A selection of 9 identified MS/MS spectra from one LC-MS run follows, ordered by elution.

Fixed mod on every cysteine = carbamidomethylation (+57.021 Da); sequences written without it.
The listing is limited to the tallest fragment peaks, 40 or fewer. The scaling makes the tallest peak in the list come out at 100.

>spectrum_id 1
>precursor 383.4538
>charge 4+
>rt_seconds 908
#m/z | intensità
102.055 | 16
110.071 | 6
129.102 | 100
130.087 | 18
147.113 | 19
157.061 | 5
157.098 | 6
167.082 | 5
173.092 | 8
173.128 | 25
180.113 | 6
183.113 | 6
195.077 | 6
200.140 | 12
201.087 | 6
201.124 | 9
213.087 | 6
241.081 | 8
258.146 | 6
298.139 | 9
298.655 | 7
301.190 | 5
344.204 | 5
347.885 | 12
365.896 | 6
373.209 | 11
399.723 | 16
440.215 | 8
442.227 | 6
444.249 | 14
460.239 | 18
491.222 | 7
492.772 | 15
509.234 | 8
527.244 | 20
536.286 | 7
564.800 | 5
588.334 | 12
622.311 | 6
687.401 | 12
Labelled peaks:
y1	147.113
y3	373.209
y4	460.239
y5	588.334
y6	687.401
y6²⁺	344.204
y8²⁺	444.249
y9²⁺	492.772
y10²⁺	536.286
y1-H2O	129.102
y1-NH3	130.087
y2-H2O	258.146
y4-H2O	442.227
y7-H2O²⁺	399.723
b2-H2O	241.081
b4-H2O	440.215
b5-H2O	527.244
a1	102.055
int. EA-CO	173.092
int. AK	200.140
int. EA	201.087
int. PAE	298.139
Proposed peptide: EEAKSPAEVKSPEK as its M+2 isotope
Conf.: 99%
PTMs: none
Elemental formula: C65H109N17O25
Source protein: Neurofilament heavy polypeptide (NEFH, P12036)

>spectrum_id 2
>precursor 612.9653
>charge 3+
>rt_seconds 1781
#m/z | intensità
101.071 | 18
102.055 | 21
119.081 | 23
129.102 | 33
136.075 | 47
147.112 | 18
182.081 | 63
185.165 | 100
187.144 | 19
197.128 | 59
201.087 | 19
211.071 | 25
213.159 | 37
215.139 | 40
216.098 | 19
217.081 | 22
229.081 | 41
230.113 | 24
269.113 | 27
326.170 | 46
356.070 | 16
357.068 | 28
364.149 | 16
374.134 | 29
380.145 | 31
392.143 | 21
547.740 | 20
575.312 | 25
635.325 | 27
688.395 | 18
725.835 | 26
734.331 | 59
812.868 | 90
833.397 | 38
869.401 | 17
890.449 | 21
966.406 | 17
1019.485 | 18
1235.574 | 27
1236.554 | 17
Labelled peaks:
y1	147.112
y6	575.312
y7	688.395
y9	890.449
y10	1019.485
y12	1235.574
y14²⁺	725.835
y16²⁺	812.868
y17²⁺	869.401
b2	213.159
y1-H2O	129.102
a2	185.165
imm(Q)	101.071
imm(E)	102.055
Proposed peptide: VLSSSQSEESDLGEGGKK
Conf.: 99%
PTMs: none
Elemental formula: C74H125N21O33
Source protein: DCC-interacting protein 13-alpha (APPL1, Q9UKG1)

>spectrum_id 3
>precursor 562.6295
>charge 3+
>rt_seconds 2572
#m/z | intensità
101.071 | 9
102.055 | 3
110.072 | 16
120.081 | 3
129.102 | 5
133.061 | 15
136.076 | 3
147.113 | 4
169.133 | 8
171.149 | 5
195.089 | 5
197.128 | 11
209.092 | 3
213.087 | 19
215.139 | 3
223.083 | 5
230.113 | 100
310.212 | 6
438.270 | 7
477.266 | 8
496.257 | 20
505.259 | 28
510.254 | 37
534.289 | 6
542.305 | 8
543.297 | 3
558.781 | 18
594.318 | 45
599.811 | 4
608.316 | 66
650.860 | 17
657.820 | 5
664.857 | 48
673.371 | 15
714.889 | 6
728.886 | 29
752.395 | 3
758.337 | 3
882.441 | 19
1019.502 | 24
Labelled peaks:
y1	133.061
y2	230.113
b5	542.305
b8	882.441
b9	1019.502
b9²⁺	510.254
b10²⁺	558.781
b11²⁺	608.316
b12²⁺	664.857
b13²⁺	728.886
y2-NH3	213.087
int. PV-CO	169.133
int. PV	197.128
int. PVI	310.212
int. PVIQ	438.270
imm(Q)	101.071
imm(H)	110.072
Proposed peptide: LRSANPQDHPVIQPN
Conf.: 99%
PTMs: none
Elemental formula: C72H116N24O23
Source protein: Choline dehydrogenase, mitochondrial (CHDH, Q8NE62)

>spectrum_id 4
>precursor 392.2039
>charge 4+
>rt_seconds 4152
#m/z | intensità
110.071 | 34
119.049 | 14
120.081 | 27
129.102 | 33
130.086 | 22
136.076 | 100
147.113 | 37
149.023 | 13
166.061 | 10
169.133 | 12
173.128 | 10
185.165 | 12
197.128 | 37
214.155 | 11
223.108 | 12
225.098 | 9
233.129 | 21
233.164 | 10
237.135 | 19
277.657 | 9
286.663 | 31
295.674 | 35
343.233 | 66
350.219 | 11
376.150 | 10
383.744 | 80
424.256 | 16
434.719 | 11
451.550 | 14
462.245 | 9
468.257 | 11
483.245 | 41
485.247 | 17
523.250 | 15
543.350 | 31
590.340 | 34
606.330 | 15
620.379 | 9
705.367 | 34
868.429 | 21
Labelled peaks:
y1	147.113
y4	590.340
y4²⁺	295.674
y5	705.367
y6	868.429
y6²⁺	434.719
y7²⁺	483.245
y10³⁺	451.550
b3	350.219
y1-H2O	129.102
y1-NH3	130.086
a2	185.165
int. HS	225.098
int. VH	237.135
int. PYD	376.150
imm(H)	110.071
imm(Y)	136.076
Proposed peptide: LVHSYPYDWRTK as its M+1 isotope
Conf.: 99%
PTMs: none
Elemental formula: C74H105N19O19
Source protein: Isoleucine--tRNA ligase, mitochondrial (IARS2, Q9NSE4)

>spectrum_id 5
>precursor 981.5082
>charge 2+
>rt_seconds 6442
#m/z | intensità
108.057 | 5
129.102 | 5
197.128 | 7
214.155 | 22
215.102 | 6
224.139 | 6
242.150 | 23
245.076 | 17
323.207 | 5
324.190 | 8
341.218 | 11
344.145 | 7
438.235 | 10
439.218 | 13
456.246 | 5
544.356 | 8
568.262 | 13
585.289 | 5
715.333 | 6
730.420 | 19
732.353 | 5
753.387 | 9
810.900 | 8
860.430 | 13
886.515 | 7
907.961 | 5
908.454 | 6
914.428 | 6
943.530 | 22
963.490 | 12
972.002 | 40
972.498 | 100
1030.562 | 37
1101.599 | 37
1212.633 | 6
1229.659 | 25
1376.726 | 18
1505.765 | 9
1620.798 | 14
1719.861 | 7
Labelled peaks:
y4	544.356
y6	730.420
y8	886.515
y9	943.530
y10	1030.562
y11	1101.599
y12	1229.659
y13	1376.726
y14	1505.765
y14²⁺	753.387
y15	1620.798
y15²⁺	810.900
y16	1719.861
b2	242.150
b3	341.218
b4	456.246
b5	585.289
b6	732.353
b17²⁺	907.961
y1-H2O	129.102
y12-NH3	1212.633
b2-H2O	224.139
b3-H2O	323.207
b3-NH3	324.190
b4-H2O	438.235
b4-NH3	439.218
b5-NH3	568.262
b6-NH3	715.333
b8-NH3	914.428
a2	214.155
p-H2O²⁺	972.002
p-NH3²⁺	972.498
int. VD	215.102
int. DE	245.076
int. VDE	344.145
Proposed peptide: QLVDEFQASGGVGERLQK as its M+1 isotope
Conf.: 99%
PTMs: none
Elemental formula: C84H137N25O29
Source protein: Carnitine O-acetyltransferase (CRAT, P43155)

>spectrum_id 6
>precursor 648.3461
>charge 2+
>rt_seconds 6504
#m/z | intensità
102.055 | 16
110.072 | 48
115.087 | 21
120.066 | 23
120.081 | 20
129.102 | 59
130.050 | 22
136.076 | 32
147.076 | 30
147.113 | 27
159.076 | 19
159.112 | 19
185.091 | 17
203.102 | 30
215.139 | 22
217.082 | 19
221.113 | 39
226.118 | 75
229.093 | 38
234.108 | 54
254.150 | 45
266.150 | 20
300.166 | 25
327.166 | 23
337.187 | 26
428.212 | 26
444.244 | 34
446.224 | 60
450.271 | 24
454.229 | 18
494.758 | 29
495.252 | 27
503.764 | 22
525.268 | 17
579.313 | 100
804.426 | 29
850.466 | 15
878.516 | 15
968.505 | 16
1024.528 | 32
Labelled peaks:
y1	120.066
y2	221.113
y4	446.224
y10	1024.528
b2	159.076
b9	850.466
y1-H2O	102.055
y2-H2O	203.102
y4-H2O	428.212
b3-H2O	254.150
int. PPA	266.150
int. PQT	327.166
int. PPAA	337.187
int. PPAAL	450.271
int. PPAALE	579.313
Proposed peptide: GTLPPAALEPQTT
Conf.: 90%
PTMs: none
Elemental formula: C57H94N14O20
Source protein: Calcium/calmodulin-dependent protein kinase type II subunit beta (CAMK2B, Q13554)

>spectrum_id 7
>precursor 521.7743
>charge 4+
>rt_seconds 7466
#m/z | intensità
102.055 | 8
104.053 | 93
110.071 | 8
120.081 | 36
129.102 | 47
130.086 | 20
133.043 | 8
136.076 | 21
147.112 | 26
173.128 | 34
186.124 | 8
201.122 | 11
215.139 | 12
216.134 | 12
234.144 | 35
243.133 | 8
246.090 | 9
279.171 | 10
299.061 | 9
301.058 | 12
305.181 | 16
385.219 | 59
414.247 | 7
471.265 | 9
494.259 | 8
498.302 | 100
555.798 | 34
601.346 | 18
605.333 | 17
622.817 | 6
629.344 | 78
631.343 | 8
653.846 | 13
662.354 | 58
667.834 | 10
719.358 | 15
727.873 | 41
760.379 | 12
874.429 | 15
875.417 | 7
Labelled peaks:
y1	147.112
y2	234.144
y3	305.181
y10²⁺	555.798
y11²⁺	605.333
y12²⁺	662.354
y13²⁺	727.873
b3	385.219
b4	498.302
b5	629.344
b6	760.379
b7	874.429
y1-H2O	129.102
y1-NH3	130.086
y2-H2O	216.134
y4-NH3²⁺	201.122
y12-NH3²⁺	653.846
y13-NH3²⁺	719.358
a5	601.346
int. MN	246.090
int. VNTR	471.265
imm(M)	104.053
imm(Y)	136.076
Proposed peptide: RLDLMMNVNTRGTYLASK as its M+1 isotope
Conf.: 99%
PTMs: none
Elemental formula: C88H151N27O27S2
Source protein: Hydroxysteroid dehydrogenase-like protein 2 (HSDL2, Q6YN16)

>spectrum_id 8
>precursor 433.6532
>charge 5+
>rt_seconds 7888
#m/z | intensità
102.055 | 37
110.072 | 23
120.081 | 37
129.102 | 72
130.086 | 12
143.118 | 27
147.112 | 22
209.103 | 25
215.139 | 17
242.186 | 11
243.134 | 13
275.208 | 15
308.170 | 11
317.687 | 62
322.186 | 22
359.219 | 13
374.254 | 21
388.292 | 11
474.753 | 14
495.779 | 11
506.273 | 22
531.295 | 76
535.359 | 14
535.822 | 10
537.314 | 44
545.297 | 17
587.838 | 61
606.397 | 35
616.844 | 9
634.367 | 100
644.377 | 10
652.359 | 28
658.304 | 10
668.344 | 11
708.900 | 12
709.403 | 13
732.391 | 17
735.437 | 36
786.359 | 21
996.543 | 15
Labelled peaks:
y1	147.112
y3	374.254
y4	537.314
y5	634.367
y5²⁺	317.687
b3	322.186
b10²⁺	531.295
b11²⁺	587.838
b12²⁺	644.377
b13²⁺	708.900
y1-H2O	129.102
y1-NH3	130.086
int. AH	209.103
int. LE-CO	215.139
int. LE	243.134
int. AHV	308.170
imm(E)	102.055
imm(H)	110.072
b13²⁺ 13C	709.403
Proposed peptide: LAHVGEVRAQLLELPYARK as its M+1 isotope
Conf.: 99%
PTMs: none
Elemental formula: C98H163N29O26
Source protein: Serpin B9 (SERPINB9, P50453)

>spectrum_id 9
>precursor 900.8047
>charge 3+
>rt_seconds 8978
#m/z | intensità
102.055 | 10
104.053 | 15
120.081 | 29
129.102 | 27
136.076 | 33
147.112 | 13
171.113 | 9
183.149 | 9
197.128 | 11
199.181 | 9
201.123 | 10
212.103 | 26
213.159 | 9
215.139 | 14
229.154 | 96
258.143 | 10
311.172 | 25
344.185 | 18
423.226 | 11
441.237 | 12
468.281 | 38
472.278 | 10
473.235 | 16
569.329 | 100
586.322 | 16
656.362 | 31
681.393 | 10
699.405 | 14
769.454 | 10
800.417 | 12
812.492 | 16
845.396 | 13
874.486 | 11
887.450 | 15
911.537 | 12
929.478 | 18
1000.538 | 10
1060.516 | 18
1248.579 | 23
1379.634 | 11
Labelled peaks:
y1	147.112
y4	472.278
y5	569.329
y6	656.362
y7	769.454
y8	929.478
y9	1060.516
y11	1248.579
y12	1379.634
y15²⁺	845.396
b3	258.143
b6	473.235
b7	586.322
b8	699.405
b9	812.492
y1-H2O	129.102
b8-H2O	681.393
int. AV	171.113
int. VP	197.128
int. LS	201.123
int. PN	212.103
int. LV	213.159
int. VPN	311.172
int. PPLD	423.226
imm(M)	104.053
Proposed peptide: SAVSGAILLVVPNVMGMMCLSPPLDK as its M+1 isotope
Conf.: 99%
PTMs: only the fixed ones
Elemental formula: C118H203N29O34S4
Source protein: Glutaminase liver isoform, mitochondrial (GLS2, Q9UI32)

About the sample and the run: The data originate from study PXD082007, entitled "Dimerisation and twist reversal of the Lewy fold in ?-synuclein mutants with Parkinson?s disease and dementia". Source species: Homo sapiens. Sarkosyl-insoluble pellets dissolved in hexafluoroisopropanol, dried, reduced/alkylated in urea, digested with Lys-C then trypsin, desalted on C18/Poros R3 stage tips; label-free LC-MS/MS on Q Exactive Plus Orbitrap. The sample: material: brain; extract: sarkosyl-insoluble fraction; method: label-free LC-MS/MS, Q Exactive Plus. The proteins were cleaved with trypsin. How were the ions fragmented? By HCD.